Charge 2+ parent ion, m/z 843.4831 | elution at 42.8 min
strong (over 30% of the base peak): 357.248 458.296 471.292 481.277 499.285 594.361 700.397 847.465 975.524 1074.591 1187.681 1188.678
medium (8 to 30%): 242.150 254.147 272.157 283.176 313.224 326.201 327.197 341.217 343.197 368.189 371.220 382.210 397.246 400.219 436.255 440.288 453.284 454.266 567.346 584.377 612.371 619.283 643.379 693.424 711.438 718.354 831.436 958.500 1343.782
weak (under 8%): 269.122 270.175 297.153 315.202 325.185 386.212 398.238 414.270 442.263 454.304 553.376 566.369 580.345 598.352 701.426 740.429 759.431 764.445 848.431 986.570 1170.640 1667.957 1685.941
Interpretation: GTLAGVIVQFGGQTPLK
Confidence: high
Modifications: none
Calculated monoisotopic mass: 1684.9512 Da
Intensity explained: 72%
Bond coverage: 12 of 16
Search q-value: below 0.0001
Protein's organism: Caulobacter vibrioides
Neutral mass: 1684.952 Da
Residues whose order the peaks leave open: G1-T2, G12-Q13, P15-K17
Interpreted peaks: y10 (1074.591), b6-H2O (481.277), y7 (700.397), b6 (499.285), y8 (847.465), y9 (975.524), y3 (357.248), a6 (471.292), b7-H2O (594.361), y11 (1187.681), y4 (458.296), b5 (400.219), b7 (612.371), y6 (643.379), y9-NH3 (958.500), IVQ internal (341.217), b3-H2O (254.147), b4 (343.197), b5-H2O (382.210), a7 (584.377), b8 (711.438), b8-H2O (693.424), y4-H2O (440.288), b3 (272.157), LAG internal (242.150), b4-H2O (325.185), y11-NH3 (1170.640), y15^2 (764.445), b10 (986.570), a4 (315.202)

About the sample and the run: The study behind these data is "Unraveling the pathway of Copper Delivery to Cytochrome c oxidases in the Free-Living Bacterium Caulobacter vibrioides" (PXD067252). Sample from Caulobacter vibrioides NA1000. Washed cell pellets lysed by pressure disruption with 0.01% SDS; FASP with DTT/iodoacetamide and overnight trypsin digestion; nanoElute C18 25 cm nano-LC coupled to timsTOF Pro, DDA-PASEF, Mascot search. Recorded for this sample: strain: NA1000; material: whole cells. Enzyme: trypsin. The spectra were recorded on timsTOF Pro.